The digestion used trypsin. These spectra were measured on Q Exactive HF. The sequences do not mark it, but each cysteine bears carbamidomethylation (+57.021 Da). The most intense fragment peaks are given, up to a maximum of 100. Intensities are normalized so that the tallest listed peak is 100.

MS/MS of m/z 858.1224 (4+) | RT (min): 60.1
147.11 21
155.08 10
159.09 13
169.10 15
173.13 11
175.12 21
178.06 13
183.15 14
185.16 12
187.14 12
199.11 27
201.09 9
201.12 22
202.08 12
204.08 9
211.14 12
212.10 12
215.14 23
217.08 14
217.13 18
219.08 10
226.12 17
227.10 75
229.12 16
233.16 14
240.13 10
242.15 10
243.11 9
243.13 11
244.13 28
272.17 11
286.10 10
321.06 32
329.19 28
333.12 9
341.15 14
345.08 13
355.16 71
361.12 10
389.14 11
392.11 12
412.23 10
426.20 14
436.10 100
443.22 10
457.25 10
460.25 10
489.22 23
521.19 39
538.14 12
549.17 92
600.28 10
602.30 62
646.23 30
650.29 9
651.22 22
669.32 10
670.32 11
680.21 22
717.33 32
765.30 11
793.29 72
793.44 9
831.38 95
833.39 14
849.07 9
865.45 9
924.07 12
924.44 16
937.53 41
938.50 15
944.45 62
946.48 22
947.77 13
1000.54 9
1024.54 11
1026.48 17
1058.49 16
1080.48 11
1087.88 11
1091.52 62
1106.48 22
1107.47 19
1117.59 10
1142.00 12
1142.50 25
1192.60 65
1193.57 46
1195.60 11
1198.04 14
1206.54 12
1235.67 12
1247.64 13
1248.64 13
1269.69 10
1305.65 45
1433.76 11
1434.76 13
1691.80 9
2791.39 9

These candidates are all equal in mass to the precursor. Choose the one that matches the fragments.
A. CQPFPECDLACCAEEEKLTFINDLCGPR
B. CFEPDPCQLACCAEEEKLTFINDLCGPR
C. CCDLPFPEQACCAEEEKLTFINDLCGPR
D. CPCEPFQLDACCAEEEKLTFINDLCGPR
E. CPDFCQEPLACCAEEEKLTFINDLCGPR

Answer: C
b and y ions matched in the spectrum: 15 for A, 15 for B, 20 for C, 15 for D and 16 for E.

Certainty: secure
Ion assignments:
- 175.12: y1
- 272.17: y2
- 329.19: y3
- 489.22: y4
- 602.30: y5
- 717.33: y6
- 831.38: y7
- 944.45: y8
- 1091.52: y9
- 1192.60: y10
- 1305.65: y11
- 1433.76: y12
- 1691.80: y14
- 1026.48: y17^2+
- 1106.48: y18^2+
- 1142.00: y19^2+
- 321.06: b2
- 436.10: b3
- 549.17: b4
- 646.23: b5
- 793.29: b6
- 765.30: a6
- 155.08: int(GP)
- 183.15: int(LP-CO)
- 187.14: int(LT-CO)
- 201.09: int(AE)
- 211.14: int(LP)
- 215.14: int(LT)
- 355.16: int(PEQ)
- 361.12: int(CAE)
- 670.32: int(PFPEQA)
- 1142.50: y19^2+ iso1
- 1434.76: y12 iso1